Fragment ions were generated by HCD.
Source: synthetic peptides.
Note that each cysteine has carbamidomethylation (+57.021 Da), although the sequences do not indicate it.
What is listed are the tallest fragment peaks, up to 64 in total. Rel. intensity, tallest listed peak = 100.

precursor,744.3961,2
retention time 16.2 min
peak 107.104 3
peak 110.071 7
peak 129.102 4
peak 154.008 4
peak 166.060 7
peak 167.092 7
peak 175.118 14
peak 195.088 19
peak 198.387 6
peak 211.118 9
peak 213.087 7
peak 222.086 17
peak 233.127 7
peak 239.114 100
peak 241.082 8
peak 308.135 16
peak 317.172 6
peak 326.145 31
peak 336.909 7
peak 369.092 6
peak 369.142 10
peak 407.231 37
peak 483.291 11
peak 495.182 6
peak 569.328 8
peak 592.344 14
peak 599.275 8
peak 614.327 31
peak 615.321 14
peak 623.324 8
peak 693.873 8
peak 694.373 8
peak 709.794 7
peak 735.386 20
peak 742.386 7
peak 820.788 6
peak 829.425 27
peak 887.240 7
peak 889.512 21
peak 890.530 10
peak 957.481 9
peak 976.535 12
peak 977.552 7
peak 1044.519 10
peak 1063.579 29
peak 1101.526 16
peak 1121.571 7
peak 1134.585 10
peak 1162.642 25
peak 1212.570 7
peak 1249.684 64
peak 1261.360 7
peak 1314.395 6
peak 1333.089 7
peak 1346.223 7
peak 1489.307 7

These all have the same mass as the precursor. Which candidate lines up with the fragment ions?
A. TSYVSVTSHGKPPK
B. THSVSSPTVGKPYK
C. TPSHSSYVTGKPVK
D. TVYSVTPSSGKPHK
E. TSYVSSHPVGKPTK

It is B, THSVSSPTVGKPYK. Number of matched b and y ions: 1 for A, 11 for B, 1 for C, 1 for D and 1 for E.

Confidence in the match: 99%
Annotation: 239.114 b2, 1249.684 y12, 407.231 y3, 326.145 b3, 1063.579 y10, 1162.642 y11, 889.512 y8, 735.386 prec-H2O 2+, 308.135 b3-H2O, 592.344 y5, 976.535 y9, 483.291 PTVGK internal, 211.118 a2, 694.373 y13 2+ iso1, 599.275 b6, 693.873 y13 2+, 110.071 imm. H, 129.102 y1-H2O